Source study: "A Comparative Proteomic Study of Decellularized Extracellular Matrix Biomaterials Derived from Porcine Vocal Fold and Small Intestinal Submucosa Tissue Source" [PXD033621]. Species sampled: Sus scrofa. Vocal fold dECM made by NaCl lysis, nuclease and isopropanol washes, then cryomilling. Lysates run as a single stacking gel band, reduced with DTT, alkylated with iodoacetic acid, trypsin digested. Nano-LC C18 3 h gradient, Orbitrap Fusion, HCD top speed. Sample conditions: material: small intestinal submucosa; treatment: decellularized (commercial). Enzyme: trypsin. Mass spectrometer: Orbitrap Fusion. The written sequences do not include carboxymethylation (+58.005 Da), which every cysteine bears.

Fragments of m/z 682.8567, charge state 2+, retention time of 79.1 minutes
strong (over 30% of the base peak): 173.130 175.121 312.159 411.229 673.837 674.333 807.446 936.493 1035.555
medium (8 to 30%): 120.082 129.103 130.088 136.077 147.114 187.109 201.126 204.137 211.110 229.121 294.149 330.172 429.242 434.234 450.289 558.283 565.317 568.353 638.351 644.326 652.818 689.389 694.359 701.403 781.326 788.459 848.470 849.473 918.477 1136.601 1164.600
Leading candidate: [Formyl]-ISTVELEDFKR (0.80) / IS[Formyl]TVELEDFKR (0.05)
The fragments leave the site open.
Protein: Asporin (ASPN, A0A8D1VZA0)
Position in protein: 243-253
Organism: Sus scrofa
What each peak is under the best match:
175.121	y1
450.289	y3
565.317	y4
694.359	y5
807.446	y6
936.493	y7
1035.555	y8
1136.601	y9
229.121	b2
330.172	b3
429.242	b4
558.283	b5
918.477	y7-H2O
211.110	b2-H2O
312.159	b3-H2O
411.229	b4-H2O
201.126	a2
120.082	F immonium